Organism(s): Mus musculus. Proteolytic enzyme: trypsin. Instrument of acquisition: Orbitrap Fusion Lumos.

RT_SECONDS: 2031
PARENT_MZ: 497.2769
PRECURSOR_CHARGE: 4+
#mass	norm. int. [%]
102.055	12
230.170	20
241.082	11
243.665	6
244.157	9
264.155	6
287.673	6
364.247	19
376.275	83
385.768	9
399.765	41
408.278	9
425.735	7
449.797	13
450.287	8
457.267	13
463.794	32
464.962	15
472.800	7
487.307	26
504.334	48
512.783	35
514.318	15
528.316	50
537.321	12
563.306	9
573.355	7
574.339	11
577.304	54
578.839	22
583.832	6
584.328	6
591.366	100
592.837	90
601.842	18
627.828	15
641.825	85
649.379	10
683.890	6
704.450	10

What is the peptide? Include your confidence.
(+229.16)-K(+229.16)AS(+79.97)AQEEISQK(+229.16)
Match confidence: 0.99

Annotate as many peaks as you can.
102.055  imm(E)
230.170  tag ion
244.157  y2-NH3²⁺
287.673  y3-NH3²⁺
364.247  b3-H3PO4²⁺
376.275  y1
399.765  b4-H3PO4²⁺
463.794  b5-H3PO4²⁺
487.307  y2-NH3
504.334  y2
512.783  b5²⁺
528.316  b6-H3PO4²⁺
573.355  y3-H2O
574.339  y3-NH3
577.304  b6²⁺
591.366  y3
592.837  b7-H3PO4²⁺
641.825  b7²⁺
649.379  b8-H3PO4²⁺
704.450  y4

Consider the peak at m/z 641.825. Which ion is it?
What appears at m/z 641.825 is b7²⁺, namely the first 7 residues (KASAQEE), charge 2+.

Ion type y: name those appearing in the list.
y1, y2, y3 and y4.

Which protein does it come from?
Titin (Ttn, A2ASS6), residues 34754 to 34764.

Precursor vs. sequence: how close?
Against the calculated m/z of 497.2774, the error is -0.9 ppm.